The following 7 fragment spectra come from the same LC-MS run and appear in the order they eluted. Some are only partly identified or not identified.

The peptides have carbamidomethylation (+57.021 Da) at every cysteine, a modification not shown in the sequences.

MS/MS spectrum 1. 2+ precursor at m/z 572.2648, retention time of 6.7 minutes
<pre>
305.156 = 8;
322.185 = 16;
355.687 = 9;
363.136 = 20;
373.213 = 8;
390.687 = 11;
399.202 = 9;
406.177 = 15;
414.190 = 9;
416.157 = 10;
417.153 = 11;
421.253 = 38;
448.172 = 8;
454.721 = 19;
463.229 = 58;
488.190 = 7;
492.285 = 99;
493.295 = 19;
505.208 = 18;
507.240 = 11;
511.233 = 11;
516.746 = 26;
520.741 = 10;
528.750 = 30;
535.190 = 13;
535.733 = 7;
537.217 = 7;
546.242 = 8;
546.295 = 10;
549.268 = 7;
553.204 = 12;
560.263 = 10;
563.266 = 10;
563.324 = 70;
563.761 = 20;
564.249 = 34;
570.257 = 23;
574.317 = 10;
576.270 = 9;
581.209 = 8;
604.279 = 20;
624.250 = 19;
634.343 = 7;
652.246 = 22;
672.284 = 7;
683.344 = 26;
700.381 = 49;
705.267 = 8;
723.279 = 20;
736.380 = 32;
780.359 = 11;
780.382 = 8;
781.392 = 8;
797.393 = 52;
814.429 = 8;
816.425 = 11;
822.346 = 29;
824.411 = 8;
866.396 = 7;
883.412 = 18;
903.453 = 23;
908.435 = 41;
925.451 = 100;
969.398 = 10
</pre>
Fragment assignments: {"y2-NH3+": 305.156, "y2+": 322.185, "int(QN[Ammonia-loss]H)": 363.136, "y7-NH3++": 390.687, "y7++": 399.202, "y3+": 421.253, "y8-NH3++": 454.721, "y8++": 463.229, "y4+": 492.285, "y9++": 528.750, "y5-NH3+": 546.295, "parent-H2O++": 563.266, "y5+": 563.324, "b5+": 581.209, "a6+": 624.250, "b6+": 652.246, "y6+": 700.381, "b7-H2O+": 705.267, "b7+": 723.279, "y7+": 797.393, "b8+": 822.346, "y8-NH3+": 908.435, "y8+": 925.451}
Proposed peptide: SMQN[Ammonia-loss]HAAVFR
Confidence: fair
Also possible: -
Neutral mass: 1142.515 Da

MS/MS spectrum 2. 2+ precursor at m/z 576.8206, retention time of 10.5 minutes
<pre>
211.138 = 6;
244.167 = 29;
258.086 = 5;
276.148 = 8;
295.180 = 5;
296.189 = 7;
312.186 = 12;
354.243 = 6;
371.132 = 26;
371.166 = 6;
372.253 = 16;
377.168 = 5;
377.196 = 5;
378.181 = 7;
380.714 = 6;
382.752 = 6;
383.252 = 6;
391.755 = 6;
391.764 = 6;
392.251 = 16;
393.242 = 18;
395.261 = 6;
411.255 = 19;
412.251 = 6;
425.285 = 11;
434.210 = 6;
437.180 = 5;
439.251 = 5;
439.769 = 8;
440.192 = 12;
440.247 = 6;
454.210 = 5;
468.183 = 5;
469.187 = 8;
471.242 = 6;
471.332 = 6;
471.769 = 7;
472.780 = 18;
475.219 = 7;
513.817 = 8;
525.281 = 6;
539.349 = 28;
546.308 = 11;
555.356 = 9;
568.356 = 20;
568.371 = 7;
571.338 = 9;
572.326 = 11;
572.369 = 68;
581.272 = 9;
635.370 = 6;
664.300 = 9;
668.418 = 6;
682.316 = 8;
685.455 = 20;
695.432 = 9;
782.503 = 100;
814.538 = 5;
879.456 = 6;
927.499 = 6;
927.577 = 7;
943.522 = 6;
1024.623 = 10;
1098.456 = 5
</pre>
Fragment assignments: {"y2+": 244.167, "int(CP)": 258.086, "int(PLT)": 312.186, "y3-H2O+": 354.243, "b3+": 371.132, "y3+": 372.253, "y7-H2O++": 382.752, "y7-NH3++": 383.252, "y7++": 391.764, "int(PLTV)": 411.255, "a4+": 440.192, "b4+": 468.183, "y4+": 471.332, "y8++": 471.769, "int(PLTVK)": 539.349, "y5-NH3+": 555.356, "y5+": 572.369, "b5+": 581.272, "b6-H2O+": 664.300, "y6-NH3+": 668.418, "b6+": 682.316, "y6+": 685.455, "y7+": 782.503}
Proposed peptide: [Glu->pyro-Glu]-EVCPLTVKPK
Confidence: fair
Also possible: -
Neutral mass: 1151.627 Da

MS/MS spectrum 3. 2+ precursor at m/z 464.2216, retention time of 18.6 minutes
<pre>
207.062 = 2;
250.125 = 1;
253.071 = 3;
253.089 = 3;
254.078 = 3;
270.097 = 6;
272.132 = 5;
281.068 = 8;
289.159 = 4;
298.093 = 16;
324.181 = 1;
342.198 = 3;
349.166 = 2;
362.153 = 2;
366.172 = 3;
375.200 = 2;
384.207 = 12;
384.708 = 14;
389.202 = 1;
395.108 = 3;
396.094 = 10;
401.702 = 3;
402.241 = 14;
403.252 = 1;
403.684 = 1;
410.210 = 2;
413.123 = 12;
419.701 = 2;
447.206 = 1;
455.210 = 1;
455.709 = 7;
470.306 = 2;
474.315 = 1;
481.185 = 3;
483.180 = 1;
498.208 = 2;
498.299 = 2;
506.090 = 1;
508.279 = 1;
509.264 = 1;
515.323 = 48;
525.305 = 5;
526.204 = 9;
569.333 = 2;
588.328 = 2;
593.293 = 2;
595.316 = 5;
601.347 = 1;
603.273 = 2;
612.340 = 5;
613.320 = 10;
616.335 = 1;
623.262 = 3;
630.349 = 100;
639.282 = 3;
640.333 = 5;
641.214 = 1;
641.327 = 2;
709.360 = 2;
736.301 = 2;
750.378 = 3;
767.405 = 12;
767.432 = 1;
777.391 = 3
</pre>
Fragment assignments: {"int(HD)": 253.089, "a2+": 270.097, "y2-NH3+": 272.132, "y2+": 289.159, "b2+": 298.093, "int(DLL)": 342.198, "int(HDL)": 366.172, "y6-H2O++": 375.200, "y6++": 384.207, "b3-H2O+": 395.108, "y3+": 402.241, "b3+": 413.123, "parent-NH3++": 455.709, "a4+": 498.208, "y4-NH3+": 498.299, "y4+": 515.323, "b4+": 526.204, "y5-H2O+": 612.340, "y5-NH3+": 613.320, "y5+": 630.349, "b5+": 639.282, "b6-NH3+": 736.301, "y6-NH3+": 750.378, "y6+": 767.405}
Proposed peptide: CHDLLNR
Confidence: firm
Also possible: -
Modified residues: only the fixed ones
Monoisotopic mass: 926.4392 Da
Bond coverage: 5 of 6
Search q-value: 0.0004
Neutral mass: 926.429 Da
Peptide ends: one end was not made by the enzyme

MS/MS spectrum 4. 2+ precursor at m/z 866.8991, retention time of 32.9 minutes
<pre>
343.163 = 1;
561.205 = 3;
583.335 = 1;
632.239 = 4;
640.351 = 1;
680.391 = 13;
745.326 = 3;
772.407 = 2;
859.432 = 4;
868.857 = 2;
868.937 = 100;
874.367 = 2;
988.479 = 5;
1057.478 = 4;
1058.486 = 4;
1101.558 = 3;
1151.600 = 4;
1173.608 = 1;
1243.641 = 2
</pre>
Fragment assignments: {"b6+": 561.205, "b7+": 632.239, "b8+": 745.326, "y6+": 772.407, "y7+": 859.432, "b9+": 874.367, "y8+": 988.479, "y9+": 1101.558, "y11+": 1243.641}
Proposed peptide: SCGGQAAIESPNLCLR
Confidence: good
Also possible: -
Modified residues: only the fixed ones
Monoisotopic mass: 1731.8032 Da
Bond coverage: 6 of 15
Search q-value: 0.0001
Neutral mass: 1731.784 Da
Peptide ends: one end was not made by the enzyme

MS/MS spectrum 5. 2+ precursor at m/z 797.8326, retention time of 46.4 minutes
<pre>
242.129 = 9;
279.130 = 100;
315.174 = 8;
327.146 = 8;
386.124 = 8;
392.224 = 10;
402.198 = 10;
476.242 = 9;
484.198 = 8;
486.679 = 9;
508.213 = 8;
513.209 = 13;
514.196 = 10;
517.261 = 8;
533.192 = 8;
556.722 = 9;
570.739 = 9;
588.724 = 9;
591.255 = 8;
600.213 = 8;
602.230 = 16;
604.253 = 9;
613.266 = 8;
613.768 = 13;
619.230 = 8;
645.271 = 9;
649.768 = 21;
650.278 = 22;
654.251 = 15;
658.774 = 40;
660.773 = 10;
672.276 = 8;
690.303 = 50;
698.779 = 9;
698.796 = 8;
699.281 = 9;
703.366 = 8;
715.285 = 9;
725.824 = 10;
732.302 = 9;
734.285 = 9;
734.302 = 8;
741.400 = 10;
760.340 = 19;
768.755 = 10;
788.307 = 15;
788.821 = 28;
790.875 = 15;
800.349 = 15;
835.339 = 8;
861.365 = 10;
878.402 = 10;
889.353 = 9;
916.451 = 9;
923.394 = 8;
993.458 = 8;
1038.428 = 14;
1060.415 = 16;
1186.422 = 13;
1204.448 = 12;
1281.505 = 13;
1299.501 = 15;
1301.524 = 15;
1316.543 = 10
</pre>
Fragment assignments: {"y2+": 279.130, "y3+": 392.224, "b10-H2O++": 513.209, "b11++": 602.230, "b12-H2O++": 649.768, "b7-H2O+": 654.251, "b12++": 658.774, "y11-H2O++": 660.773, "b7+": 672.276, "b13-NH3++": 698.796, "y6+": 760.340, "parent-H2O++": 788.821, "b8+": 835.339, "b9-NH3+": 889.353, "y7+": 923.394, "y8+": 1038.428, "b11-NH3+": 1186.422, "y10+": 1281.505, "b12-NH3+": 1299.501, "b12+": 1316.543}
Proposed peptide: QGAGGWDYAHCLPY
Confidence: fair
Also possible: -
Neutral mass: 1593.651 Da

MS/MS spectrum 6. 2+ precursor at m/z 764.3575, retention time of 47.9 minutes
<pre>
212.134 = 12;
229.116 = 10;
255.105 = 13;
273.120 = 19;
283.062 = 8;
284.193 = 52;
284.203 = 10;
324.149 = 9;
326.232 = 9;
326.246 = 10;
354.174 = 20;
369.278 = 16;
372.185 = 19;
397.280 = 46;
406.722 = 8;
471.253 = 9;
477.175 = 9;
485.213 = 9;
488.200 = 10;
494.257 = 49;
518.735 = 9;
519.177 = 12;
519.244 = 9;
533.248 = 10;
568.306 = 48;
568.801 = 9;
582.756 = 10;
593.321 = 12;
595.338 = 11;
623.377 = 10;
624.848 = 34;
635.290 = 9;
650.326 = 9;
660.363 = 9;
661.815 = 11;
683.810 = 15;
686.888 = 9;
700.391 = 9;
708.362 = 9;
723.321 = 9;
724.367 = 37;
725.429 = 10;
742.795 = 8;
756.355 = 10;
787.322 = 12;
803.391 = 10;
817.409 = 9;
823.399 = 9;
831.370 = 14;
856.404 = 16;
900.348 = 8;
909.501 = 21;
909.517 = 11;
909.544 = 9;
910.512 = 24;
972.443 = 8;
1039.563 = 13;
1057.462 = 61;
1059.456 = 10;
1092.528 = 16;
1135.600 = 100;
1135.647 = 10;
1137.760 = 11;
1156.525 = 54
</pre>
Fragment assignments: {"b3-H2O+": 255.105, "b3+": 273.120, "b4-H2O+": 354.174, "b4+": 372.185, "b5+": 471.253, "y4+": 494.257, "y5+": 593.321, "y6+": 724.367, "b8-NH3+": 787.322, "y9+": 1057.462, "y10-CH4SO+": 1092.528, "y10+": 1156.525}
Proposed peptide: ANSVVSDMMVSIM[Oxidation]K
Confidence: good
Also possible: -
Modified residues: oxidation on M13
Monoisotopic mass: 1526.7143 Da
Bond coverage: 6 of 13
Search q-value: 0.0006
Neutral mass: 1526.700 Da
Peptide ends: one end was not made by the enzyme

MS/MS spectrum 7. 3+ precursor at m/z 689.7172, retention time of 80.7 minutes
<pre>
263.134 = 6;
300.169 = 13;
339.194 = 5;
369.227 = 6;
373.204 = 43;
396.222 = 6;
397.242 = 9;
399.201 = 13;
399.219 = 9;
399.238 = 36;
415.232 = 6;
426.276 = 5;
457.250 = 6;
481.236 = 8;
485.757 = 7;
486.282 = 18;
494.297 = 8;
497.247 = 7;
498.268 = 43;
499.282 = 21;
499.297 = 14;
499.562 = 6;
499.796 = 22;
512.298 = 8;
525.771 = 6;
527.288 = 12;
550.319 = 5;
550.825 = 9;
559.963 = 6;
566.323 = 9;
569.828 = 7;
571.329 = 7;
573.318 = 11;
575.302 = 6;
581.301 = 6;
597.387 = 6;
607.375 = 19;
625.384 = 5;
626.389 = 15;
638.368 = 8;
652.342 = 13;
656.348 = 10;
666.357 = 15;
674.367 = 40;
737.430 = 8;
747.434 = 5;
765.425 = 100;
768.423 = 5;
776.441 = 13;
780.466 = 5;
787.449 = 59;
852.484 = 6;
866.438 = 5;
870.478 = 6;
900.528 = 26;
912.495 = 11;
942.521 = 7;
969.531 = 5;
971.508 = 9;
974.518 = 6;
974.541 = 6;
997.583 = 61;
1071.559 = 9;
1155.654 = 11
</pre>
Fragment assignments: {"y3+": 373.204, "int(MT[Dehydrated]IA)": 399.201, "int(TSLP)": 399.219, "int(PGLF)": 415.232, "y4+": 486.282, "b5+": 498.268, "y9++": 499.297, "y5+": 573.318, "int(PLLTSL)": 625.384, "b7+": 652.342, "y6-H2O+": 656.348, "y6+": 674.367, "a8+": 737.430, "b8+": 765.425, "y15-H2O++": 776.441, "y7+": 787.449, "y8+": 900.528, "b9+": 912.495, "y9+": 997.583, "y11+": 1155.654}
Proposed peptide: VMT[Dehydrated]IAPGLFGTPLLTSLPEK
Confidence: fair
Also possible: -
Neutral mass: 2066.130 Da

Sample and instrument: The study asks how antifreeze protein III (AFP III) protects cynomolgus macaque sperm during cryopreservation. Sperm proteomes of three groups were compared: fresh sperm, sperm frozen-thawed without AFP III, and sperm frozen-thawed with 0.1 µg/ml AFP III. Washed sperm were sonicated in lysis buffer, and protein was quantified by BCA and digested with trypsin. Peptides were separated on a 25 cm C18 column with a nanoElute UHPLC and analysed label-free on a timsTOF Pro in PASEF mode. Proteins were proteolysed with trypsin. What were the spectra measured on? timsTOF Pro.